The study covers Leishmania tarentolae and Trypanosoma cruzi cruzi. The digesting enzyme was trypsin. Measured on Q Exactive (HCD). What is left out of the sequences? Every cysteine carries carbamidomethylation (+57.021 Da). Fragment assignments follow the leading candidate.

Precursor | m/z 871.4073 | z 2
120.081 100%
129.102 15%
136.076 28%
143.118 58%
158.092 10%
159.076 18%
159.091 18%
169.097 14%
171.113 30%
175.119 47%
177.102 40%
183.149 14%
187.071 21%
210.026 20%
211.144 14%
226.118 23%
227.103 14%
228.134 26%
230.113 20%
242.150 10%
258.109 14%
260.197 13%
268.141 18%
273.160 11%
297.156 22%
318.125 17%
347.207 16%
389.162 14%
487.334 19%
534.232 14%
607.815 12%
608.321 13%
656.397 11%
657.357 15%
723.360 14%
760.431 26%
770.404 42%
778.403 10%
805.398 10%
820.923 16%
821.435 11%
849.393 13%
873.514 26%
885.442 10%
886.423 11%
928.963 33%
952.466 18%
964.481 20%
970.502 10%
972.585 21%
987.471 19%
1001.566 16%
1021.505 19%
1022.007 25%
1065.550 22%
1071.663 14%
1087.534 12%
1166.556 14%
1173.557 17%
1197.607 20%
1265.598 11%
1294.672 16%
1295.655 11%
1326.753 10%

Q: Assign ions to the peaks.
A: 120.081 F immonium; 136.076 Y immonium; 158.092 y1-NH3; 159.091 W immonium; 175.119 y1; 242.150 VAA internal; 268.141 b2; 318.125 y2-NH3; 389.162 y3-NH3; 723.360 y6; 886.423 y7; 987.471 y8; 1173.557 y9; 1265.598 b10

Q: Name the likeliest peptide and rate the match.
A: [Gln->pyro-Glu]-QRETAWTYFVAACR
Reliability: 99%

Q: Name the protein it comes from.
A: Uncharacterized protein (LtaPh_0200400, A0A640K8F8, Leishmania tarentolae), residues 46 to 59.

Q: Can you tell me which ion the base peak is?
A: The ion F immonium gives the peak at m/z 120.081; it corresponds to the immonium ion of phenylalanine.

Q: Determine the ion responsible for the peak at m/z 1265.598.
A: The peak at m/z 1265.598 is b10: the first 10 residues (QRETAWTYFV), charge 1+.

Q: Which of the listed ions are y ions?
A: y1, y6, y7, y8 and y9.